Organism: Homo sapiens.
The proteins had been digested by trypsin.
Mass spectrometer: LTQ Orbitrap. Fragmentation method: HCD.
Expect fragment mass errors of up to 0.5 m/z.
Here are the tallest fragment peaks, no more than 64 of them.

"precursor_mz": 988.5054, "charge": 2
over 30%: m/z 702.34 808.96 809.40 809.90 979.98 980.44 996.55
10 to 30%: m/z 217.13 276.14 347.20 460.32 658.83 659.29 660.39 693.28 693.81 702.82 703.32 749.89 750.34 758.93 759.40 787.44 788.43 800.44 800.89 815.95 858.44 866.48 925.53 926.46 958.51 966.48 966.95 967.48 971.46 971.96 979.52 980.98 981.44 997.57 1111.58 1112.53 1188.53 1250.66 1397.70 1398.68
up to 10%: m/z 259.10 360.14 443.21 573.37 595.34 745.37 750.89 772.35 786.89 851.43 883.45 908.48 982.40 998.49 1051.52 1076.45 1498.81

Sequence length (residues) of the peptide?
It contains 17 residues.

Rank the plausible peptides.
LMDTTFRDAHQSLLATR
Estimated confidence: 99%

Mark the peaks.
y14^2 at 808.96 | b8 at 980.44 | y9 at 996.55 | b12^2 at 702.34 | y10 at 1111.58 | y8 at 925.53 | y9+i at 997.57 | a2 at 217.13 | b10 at 1188.53 | y6 at 660.39 | y7 at 788.43 | b11^2 at 658.83 | y10+i at 1112.53 | y3 at 347.20 | y12-NH3 at 1397.70 | y11-NH3 at 1250.66 | y4 at 460.32 | y8+i at 926.46 | y2 at 276.14 | y15^2 at 866.48 | y12-NH3+i at 1398.68 | y2-NH3 at 259.10 | y5 at 573.37 | y8-NH3 at 908.48 | b9 at 1051.52 | b4-H2O or y4-NH3 at 443.21 | b3 at 360.14